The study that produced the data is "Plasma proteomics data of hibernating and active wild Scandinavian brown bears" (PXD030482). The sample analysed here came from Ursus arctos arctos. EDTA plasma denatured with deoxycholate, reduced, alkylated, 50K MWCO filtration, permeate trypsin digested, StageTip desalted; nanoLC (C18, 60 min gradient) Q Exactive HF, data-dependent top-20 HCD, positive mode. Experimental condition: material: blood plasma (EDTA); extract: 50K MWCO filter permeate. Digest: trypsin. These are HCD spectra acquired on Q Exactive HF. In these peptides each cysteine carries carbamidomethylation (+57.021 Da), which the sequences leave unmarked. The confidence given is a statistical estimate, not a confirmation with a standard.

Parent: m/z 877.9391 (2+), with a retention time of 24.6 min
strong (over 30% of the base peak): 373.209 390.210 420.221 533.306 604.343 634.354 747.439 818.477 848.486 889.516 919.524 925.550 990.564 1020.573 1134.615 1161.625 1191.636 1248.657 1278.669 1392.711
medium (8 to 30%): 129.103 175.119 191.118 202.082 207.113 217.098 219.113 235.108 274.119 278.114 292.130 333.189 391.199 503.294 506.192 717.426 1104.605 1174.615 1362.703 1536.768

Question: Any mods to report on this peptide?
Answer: No, none.

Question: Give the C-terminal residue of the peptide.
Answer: Arginine, symbol R.

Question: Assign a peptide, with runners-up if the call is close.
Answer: FAGSNSGNTATLTISGTR (confidence 99%)

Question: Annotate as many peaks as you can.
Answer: 175.119 = y(1), 191.118 = a(2), 202.082 = internal SN, 219.113 = b(2), 333.189 = y(3), 420.221 = y(4), 533.306 = y(5), 634.354 = y(6), 747.439 = y(7), 848.486 = y(8), 919.524 = y(9), 1020.573 = y(10), 1134.615 = y(11), 1174.615 = y(12)-NH3, 1191.636 = y(12), 1278.669 = y(13), 1392.711 = y(14), 1536.768 = y(16)